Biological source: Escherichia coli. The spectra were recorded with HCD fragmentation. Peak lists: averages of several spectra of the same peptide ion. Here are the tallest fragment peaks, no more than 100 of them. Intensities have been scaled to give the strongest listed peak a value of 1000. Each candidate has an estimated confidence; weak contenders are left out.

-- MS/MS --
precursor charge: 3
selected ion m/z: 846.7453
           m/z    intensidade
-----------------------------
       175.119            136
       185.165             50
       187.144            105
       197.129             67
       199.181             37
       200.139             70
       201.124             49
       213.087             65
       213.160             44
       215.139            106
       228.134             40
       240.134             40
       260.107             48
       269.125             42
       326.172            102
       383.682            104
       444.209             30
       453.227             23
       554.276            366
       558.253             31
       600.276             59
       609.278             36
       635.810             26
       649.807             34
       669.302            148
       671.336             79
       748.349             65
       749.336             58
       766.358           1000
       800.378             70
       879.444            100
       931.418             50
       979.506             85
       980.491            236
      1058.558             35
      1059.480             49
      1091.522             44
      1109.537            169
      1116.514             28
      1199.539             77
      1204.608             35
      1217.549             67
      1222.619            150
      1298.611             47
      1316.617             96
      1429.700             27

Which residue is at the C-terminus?
That is arginine (R).

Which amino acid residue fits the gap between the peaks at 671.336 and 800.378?
The residue matching the gap of 129.042 is glutamate (E), residue mass 129.043.

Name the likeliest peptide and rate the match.
AKEDNIEMQGTVLETLPN[+0.9840]TMFR (0.99)

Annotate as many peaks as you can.
175.119	y1 +R
453.227	y3 +MF
554.276	y4 +T
669.302	y5 +N[+0.9840]
766.358	y6 +P
383.682	y6²⁺
879.444	y7 +L
980.491	y8 +T
1109.537	y9 +E
1222.619	y10 +L
200.139	b2 +AK
444.209	b4 +ED
558.253	b5 +N
671.336	b6 +I
800.378	b7 +E
931.418	b8 +M
1059.480	b9 +Q
1217.549	b11 +GT
609.278	b11²⁺
1316.617	b12 +V
1429.700	b13 +L
269.125	y4-NH3²⁺
748.349	y6-H2O
749.336	y6-NH3
1091.522	y9-H2O
1204.608	y10-H2O
1199.539	b11-H2O
600.276	b11-H2O²⁺
1298.611	b12-H2O
649.807	b12-H2O²⁺
185.165	VL-CO internal
187.144	TL-CO internal
197.129	TL-H2O internal
201.124	TV internal
213.087	PN[+0.9840] internal
213.160	VL internal
215.139	TL internal
228.134	NI internal
260.107	MQ internal
326.172	LPN[+0.9840] internal

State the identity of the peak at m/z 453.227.
mz=453.227; ion=y3; description=the last 3 residues (MFR), charge 1+

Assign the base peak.
It is y6 at m/z 766.358: the last 6 residues (PNTMFR), charge 1+.

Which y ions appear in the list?
y1, y3, y4, y5, y6, y7, y8, y9 and y10.